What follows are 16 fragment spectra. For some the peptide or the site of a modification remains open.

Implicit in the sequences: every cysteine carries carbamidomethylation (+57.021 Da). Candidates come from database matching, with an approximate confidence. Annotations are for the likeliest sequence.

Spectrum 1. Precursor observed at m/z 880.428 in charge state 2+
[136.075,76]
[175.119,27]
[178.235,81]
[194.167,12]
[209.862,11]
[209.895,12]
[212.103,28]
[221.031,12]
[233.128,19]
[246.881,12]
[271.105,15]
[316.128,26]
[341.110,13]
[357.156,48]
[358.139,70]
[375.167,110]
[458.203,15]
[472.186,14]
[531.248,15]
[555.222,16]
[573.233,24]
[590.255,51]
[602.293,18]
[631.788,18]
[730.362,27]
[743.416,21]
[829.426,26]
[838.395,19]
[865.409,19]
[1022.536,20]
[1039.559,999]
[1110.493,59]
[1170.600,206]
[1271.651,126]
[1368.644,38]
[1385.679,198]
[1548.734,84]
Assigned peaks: 136.075 imm. Y, 175.119 y1, 212.103 b2, 357.156 b3-H2O, 358.139 b3-NH3, 375.167 b3, 472.186 b4-NH3, 573.233 b5-NH3, 590.255 b5, 602.293 y4, 730.362 y5, 829.426 y6, 1022.536 y8-NH3, 1039.559 y8, 1170.600 y9, 1271.651 y10, 1368.644 y11-NH3, 1385.679 y11, 1548.734 y12
Peptide matches: {"NPYNTMPLVQYYTR": "near certain"}
PTMs: none
Elemental formula: C80H118N20O23S
Calculated monoisotopic mass: 1758.8399 Da
Intensity explained: 85%
Order not fixed by the main ion series: N1-P2, P7-L8, Y11-T13

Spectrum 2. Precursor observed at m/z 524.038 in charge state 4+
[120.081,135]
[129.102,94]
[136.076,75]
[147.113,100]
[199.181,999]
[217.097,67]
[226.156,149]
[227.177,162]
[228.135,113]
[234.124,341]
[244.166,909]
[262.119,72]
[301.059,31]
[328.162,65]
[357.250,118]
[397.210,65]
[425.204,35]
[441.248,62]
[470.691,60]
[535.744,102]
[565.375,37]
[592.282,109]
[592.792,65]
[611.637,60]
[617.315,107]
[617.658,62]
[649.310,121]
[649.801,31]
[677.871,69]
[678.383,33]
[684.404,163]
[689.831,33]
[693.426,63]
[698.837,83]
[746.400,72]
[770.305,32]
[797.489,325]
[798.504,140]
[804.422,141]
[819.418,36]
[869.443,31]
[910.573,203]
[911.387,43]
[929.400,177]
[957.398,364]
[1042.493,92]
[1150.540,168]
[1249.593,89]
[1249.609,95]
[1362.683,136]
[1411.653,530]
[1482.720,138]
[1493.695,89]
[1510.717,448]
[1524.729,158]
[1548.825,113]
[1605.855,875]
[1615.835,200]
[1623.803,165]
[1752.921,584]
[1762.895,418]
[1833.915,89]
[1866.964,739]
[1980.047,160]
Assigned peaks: 120.081 imm. F, 129.102 y1-H2O, 136.076 imm. Y, 147.113 y1, 199.181 a2, 226.156 y2-H2O, 227.177 b2, 228.135 IN internal, 234.124 NF-CO internal, 244.166 y2, 262.119 NF internal, 328.162 NNV internal, 357.250 y3, 441.248 LNNV internal, 592.282 b11^2, 684.404 y6, 797.489 y7, 819.418 b15^2, 910.573 y8, 1548.825 y14, 1605.855 y15, 1752.921 y16, 1866.964 y17, 1980.047 y18
Peptide matches: {"LINFGGHGYSHILNNVLPK": "near certain"}
PTMs: none
Elemental formula: C97H149N27O25
Calculated monoisotopic mass: 2092.1218 Da
Intensity explained: 58%
Order not fixed by the main ion series: G6-H11

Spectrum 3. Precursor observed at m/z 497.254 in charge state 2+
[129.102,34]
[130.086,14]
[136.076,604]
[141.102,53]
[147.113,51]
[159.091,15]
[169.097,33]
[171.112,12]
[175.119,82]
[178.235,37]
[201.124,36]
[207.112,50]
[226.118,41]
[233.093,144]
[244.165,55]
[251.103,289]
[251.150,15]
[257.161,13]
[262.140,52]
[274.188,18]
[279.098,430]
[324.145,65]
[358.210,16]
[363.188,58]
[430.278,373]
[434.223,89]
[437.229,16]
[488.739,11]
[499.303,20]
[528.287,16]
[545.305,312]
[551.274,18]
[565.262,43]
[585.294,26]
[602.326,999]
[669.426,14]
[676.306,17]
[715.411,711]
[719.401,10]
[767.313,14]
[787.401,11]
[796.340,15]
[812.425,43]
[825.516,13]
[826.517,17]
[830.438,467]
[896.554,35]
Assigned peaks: no ion series assigned
Peptide matches: unknown

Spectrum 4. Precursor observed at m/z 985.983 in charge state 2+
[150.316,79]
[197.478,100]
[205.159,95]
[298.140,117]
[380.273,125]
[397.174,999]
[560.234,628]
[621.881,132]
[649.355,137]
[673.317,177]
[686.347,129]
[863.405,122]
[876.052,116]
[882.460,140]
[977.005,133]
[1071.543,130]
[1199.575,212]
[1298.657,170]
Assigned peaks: no ion series assigned
Peptide matches: unknown

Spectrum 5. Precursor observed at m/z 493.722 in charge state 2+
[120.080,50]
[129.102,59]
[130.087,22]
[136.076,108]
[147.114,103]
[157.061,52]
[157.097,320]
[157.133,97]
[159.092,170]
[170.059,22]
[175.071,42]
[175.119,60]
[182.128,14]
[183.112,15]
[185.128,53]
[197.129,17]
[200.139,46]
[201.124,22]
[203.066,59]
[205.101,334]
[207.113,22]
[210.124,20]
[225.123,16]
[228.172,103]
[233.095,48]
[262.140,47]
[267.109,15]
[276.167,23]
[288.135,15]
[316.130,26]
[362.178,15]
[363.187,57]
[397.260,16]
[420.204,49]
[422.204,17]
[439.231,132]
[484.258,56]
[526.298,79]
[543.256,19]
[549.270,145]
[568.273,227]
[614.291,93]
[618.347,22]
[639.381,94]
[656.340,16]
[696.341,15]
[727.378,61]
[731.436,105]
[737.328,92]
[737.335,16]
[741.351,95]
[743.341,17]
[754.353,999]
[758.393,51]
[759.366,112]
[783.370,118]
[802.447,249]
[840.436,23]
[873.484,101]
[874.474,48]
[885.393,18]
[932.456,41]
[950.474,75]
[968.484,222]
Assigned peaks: 136.076 imm. Y, 159.092 imm. W, 175.119 y1, 205.101 a2, 233.095 b2, 276.167 y2, 288.135 WE-CO internal, 316.130 WE internal, 422.204 y3-NH3, 439.231 y3, 568.273 y4, 737.328 y5-NH3, 754.353 y5, 885.393 y6
Peptide matches: {"TMWEYTR": "near certain"}
PTMs: none
Elemental formula: C44H63N11O13S
Calculated monoisotopic mass: 985.4328 Da
Intensity explained: 41%
Order not fixed by the main ion series: none

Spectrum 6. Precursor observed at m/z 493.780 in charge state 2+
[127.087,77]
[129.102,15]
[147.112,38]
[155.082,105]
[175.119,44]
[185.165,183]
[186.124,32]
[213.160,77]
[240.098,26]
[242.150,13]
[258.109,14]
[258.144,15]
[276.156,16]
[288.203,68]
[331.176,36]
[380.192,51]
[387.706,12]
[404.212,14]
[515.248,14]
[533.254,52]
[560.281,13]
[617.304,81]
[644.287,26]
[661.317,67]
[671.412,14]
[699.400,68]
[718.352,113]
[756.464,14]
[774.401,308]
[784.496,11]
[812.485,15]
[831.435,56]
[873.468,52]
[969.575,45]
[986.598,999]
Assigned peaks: no ion series assigned
Peptide matches: none found

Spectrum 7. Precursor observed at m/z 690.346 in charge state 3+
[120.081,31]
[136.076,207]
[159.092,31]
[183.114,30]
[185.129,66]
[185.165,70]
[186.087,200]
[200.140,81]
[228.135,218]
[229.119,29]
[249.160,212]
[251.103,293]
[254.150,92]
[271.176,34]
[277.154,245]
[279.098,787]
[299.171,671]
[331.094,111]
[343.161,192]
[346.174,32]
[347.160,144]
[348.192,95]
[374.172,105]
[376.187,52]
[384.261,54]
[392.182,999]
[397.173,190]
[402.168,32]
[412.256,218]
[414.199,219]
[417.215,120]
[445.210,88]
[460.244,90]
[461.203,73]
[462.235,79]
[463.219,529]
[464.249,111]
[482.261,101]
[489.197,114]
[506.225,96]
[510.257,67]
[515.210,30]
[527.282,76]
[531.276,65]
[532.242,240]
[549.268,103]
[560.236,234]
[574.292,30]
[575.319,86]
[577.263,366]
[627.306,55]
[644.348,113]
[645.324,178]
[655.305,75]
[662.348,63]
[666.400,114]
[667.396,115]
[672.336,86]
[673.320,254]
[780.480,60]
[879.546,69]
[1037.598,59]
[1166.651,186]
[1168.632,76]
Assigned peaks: no ion series assigned
Peptide matches: no confident match

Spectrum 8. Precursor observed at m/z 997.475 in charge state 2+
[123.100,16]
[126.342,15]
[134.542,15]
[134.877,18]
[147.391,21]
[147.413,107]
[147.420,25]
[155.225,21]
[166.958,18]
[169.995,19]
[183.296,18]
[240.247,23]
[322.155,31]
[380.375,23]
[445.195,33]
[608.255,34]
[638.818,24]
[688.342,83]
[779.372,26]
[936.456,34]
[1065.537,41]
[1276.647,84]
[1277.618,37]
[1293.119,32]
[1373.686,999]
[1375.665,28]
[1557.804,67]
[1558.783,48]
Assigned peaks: 322.155 a2, 638.818 y12^2, 688.342 y6-NH3, 1065.537 y10, 1276.647 y12, 1373.686 y13
Peptide matches: {"YWSPSPPNSSVSCVLGTR": "toss-up"}

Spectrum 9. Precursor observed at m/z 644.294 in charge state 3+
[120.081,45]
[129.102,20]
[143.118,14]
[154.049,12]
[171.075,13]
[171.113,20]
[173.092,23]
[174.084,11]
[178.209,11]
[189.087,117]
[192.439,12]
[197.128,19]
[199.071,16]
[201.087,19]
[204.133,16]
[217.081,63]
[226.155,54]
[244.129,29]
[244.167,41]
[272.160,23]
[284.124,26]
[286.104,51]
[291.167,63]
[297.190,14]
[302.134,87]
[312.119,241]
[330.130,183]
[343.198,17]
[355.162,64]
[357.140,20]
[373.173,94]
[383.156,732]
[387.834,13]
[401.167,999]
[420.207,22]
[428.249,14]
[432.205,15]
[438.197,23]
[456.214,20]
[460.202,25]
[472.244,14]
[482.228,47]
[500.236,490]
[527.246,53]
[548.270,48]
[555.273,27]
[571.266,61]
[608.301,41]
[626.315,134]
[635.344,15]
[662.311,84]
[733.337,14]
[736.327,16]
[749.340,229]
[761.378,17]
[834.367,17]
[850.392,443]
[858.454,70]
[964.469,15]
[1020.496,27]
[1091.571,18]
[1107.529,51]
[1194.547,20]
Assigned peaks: no ion series assigned
Peptide matches: none found

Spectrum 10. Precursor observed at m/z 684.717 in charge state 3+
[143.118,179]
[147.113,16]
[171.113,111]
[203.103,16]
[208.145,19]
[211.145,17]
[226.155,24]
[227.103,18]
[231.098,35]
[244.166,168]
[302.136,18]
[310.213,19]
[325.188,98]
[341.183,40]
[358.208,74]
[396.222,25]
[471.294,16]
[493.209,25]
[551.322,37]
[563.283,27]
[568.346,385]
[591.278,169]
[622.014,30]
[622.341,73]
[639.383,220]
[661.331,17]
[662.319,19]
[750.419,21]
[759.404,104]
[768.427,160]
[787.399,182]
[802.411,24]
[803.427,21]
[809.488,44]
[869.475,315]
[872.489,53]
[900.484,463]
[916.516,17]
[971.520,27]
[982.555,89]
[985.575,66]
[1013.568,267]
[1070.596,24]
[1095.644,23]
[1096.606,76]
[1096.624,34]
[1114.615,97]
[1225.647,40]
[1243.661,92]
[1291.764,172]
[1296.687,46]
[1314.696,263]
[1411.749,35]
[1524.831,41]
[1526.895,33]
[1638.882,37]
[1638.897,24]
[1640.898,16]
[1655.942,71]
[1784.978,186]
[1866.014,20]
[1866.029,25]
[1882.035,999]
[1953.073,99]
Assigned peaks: no ion series assigned
Peptide matches: no peptide assigned

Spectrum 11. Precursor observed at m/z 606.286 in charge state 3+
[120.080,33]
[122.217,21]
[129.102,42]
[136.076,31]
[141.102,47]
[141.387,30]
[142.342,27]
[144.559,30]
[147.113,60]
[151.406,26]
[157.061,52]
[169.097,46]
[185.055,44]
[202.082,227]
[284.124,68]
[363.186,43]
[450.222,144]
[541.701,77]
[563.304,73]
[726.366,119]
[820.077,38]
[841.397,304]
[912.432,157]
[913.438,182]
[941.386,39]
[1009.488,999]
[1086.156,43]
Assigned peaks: no ion series assigned
Peptide matches: not identified

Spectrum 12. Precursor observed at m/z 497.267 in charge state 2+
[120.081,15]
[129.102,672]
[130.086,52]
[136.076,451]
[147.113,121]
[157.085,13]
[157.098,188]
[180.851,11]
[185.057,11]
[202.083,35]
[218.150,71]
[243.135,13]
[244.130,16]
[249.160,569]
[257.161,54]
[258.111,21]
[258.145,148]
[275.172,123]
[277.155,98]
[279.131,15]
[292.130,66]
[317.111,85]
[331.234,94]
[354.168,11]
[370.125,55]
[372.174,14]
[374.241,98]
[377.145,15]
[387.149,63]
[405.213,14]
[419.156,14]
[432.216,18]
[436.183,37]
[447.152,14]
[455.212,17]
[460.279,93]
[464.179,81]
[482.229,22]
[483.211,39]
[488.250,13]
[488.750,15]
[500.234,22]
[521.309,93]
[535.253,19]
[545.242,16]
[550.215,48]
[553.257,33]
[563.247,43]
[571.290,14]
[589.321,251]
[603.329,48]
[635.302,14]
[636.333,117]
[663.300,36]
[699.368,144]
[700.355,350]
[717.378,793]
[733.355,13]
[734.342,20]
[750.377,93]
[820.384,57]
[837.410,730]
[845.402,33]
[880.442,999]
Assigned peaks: 129.102 y1-H2O, 130.086 y1-NH3, 136.076 imm. Y, 147.113 y1, 218.150 y2, 243.135 EL internal, 249.160 a2, 258.111 QE internal, 277.155 b2, 292.130 YQ internal, 331.234 y3, 354.168 EEL-H2O internal, 372.174 EEL internal, 387.149 QEE internal, 405.213 b3, 432.216 y7-NH3^2, 460.279 y4, 488.750 p-NH3^2, 500.234 QEEL internal, 550.215 YQEE internal, 589.321 y5, 635.302 a5, 663.300 b5, 699.368 y6-H2O, 700.355 y6-NH3, 717.378 y6, 880.442 y7
Peptide matches: {"IYQEELAK": "near certain"}
PTMs: none
Elemental formula: C45H72N10O15
Calculated monoisotopic mass: 992.5179 Da
Intensity explained: 68%
Order not fixed by the main ion series: none

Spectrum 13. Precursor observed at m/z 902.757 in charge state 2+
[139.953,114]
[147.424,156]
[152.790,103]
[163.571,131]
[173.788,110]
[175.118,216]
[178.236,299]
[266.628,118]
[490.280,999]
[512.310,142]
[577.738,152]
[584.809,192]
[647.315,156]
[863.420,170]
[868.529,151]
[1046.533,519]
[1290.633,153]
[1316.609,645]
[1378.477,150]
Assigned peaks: no ion series assigned
Peptide matches: not identified

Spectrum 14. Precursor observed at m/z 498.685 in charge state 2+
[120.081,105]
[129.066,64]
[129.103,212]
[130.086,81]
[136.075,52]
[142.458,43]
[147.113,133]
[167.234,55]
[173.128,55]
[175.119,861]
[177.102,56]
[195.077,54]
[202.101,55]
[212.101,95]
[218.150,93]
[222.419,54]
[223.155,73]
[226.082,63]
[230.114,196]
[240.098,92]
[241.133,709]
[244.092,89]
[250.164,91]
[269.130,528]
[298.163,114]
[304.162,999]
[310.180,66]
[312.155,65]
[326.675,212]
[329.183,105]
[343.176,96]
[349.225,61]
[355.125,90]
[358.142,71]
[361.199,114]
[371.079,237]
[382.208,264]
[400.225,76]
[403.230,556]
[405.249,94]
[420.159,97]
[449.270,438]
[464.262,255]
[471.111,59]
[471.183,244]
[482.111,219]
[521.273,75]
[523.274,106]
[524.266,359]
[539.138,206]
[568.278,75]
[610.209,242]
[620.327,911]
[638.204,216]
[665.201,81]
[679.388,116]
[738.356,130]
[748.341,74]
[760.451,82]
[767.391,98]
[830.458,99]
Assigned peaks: no ion series assigned
Peptide matches: no confident match

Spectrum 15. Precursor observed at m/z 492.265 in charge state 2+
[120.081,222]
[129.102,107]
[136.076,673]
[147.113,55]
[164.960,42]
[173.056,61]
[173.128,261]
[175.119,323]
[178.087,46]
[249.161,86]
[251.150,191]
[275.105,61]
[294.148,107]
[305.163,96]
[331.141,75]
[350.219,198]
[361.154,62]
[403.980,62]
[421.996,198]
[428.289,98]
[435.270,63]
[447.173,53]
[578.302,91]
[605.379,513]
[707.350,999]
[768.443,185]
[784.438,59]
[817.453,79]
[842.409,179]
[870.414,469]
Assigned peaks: no ion series assigned
Peptide matches: no confident match

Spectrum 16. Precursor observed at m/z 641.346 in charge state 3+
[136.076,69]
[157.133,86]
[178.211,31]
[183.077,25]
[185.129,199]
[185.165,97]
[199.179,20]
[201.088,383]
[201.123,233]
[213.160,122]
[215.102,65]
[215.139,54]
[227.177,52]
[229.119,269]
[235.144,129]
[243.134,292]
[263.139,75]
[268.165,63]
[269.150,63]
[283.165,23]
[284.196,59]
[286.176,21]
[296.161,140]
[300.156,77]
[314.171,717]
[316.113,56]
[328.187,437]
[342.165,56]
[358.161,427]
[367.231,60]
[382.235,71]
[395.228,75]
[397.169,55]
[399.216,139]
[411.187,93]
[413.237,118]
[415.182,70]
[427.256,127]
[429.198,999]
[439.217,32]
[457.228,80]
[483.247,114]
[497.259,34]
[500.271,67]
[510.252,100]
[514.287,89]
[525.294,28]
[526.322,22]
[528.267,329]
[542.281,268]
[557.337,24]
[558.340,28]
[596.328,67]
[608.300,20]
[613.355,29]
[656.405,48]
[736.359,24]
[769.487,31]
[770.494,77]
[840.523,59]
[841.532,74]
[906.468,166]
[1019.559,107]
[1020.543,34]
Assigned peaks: no ion series assigned
Peptide matches: unknown

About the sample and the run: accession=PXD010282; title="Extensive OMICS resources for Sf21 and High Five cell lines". The study's record names Spodoptera frugiperda and Trichoplusia ni. Digestion of the proteins employed trypsin. Note that fragments of known charge are reported as if singly charged.